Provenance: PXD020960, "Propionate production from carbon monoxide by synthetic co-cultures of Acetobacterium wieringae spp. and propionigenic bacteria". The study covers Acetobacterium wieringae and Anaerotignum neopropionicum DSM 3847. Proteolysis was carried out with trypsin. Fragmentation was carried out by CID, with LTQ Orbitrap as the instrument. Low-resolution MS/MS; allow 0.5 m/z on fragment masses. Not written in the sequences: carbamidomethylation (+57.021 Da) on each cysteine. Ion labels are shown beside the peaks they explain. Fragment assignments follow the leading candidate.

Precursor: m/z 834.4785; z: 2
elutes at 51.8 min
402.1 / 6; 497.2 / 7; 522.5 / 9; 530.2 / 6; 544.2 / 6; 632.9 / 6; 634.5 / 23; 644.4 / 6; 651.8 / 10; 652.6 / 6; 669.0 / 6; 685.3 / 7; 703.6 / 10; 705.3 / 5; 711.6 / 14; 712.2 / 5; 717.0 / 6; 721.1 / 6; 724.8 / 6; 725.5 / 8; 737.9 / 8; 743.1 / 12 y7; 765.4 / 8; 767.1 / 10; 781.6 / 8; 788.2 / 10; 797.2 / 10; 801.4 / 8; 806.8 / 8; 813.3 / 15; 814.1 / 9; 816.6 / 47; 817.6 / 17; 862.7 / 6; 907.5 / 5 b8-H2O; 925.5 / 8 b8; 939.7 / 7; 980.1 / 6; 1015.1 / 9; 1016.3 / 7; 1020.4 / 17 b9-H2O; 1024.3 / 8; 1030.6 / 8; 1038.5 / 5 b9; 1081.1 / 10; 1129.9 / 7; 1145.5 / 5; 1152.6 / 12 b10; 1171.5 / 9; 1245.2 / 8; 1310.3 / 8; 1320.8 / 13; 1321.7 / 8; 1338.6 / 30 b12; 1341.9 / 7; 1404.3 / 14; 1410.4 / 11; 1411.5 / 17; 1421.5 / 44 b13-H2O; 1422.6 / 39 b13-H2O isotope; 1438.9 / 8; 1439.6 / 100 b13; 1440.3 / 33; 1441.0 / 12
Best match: EKPALICLINSVTPL - high, 99%
Modified residues: only the fixed ones
Molecular formula: C75H130N18O22S
Error: +5.8 ppm
Matched intensity: 33%
From protein: Methyltransferase (mtgB, A0A1F2PLH1)
Protein positions: 190-204
Species: Acetobacterium wieringae
Neutral mass: 1666.942 Da
Specificity: one end was not made by the enzyme
Order taken from the database: E1-L8, S11-V12, P14-L15